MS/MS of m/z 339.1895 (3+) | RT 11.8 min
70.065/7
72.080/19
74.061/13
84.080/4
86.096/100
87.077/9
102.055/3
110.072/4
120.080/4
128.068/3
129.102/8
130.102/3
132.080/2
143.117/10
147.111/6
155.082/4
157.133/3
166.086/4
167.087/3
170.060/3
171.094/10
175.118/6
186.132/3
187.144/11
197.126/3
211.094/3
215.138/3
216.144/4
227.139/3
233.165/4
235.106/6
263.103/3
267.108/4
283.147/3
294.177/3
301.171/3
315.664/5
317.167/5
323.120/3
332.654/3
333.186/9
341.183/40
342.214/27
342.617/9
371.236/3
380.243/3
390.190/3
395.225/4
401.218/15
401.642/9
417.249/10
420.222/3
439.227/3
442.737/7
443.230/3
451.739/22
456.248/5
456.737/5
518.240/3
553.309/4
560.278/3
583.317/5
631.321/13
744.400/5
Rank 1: LTGIAEHFK, probability 0.99
Bonds covered: 7 of 8
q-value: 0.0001
Precursor neutral mass: 1014.547 Da
Order taken from the database: E6-H7
Marked peaks: 74.061 (y1(2+)), 84.080 (immonium K-NH3), 86.096 (immonium L/I), 102.055 (immonium E), 110.072 (immonium H), 120.080 (immonium F), 129.102 (y1-H2O), 147.111 (y1), 187.144 (a2), 197.126 (b2-H2O), 215.138 (b2), 267.108 (EH internal), 294.177 (y2), 333.186 (precursor-H2O(3+)), 401.218 (y7(2+)), 442.737 (y8-H2O(2+)), 443.230 (y8-NH3(2+)), 451.739 (y8(2+)), 560.278 (y4), 631.321 (y5), 744.400 (y6)

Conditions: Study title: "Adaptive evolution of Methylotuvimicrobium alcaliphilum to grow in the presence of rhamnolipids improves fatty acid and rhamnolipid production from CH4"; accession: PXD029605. Source organism: Methylotuvimicrobium alcaliphilum 20Z. Sample conditions: material: cells; medium: Pi medium with methane. Digestion of the proteins employed trypsin. Note that the instrument was 6550 iFunnel Q-TOF LC/MS.